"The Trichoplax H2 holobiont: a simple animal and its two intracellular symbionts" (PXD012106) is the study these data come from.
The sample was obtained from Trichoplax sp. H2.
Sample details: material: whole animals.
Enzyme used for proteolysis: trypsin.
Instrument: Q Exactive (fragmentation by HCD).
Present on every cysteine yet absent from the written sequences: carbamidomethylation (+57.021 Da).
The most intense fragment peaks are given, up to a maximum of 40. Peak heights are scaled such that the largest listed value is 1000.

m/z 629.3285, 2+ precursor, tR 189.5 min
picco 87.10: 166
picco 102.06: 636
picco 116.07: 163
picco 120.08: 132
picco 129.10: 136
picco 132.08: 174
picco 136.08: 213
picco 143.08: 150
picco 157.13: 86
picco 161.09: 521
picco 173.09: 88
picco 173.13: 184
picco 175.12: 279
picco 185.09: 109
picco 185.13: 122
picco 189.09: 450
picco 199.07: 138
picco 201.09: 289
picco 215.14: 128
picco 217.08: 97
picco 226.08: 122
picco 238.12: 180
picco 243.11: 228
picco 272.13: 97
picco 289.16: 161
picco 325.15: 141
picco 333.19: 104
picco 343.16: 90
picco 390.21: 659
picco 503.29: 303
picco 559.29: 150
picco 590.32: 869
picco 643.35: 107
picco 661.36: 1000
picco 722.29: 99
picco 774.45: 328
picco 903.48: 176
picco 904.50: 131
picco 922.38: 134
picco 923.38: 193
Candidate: NQLTELPEWK
Certainty: probable, 90%
Modified residues: none
Mass error: +1.9 ppm
Matched intensity: 14%
Backbone bonds with an ion: 3 of 9
Protein: Glucose-6-phosphate isomerase (TRIADDRAFT_19465, B3RJ35)
Position in protein: 6-15
Stretches of unproven order: N1-Q2, L3-L6, P7-E8, W9-K10
Peak annotations: 102.06: Imm-E, 129.10: y1-H2O, 226.08: b2-NH3, 243.11: b2, 333.19: y2, 559.29: y4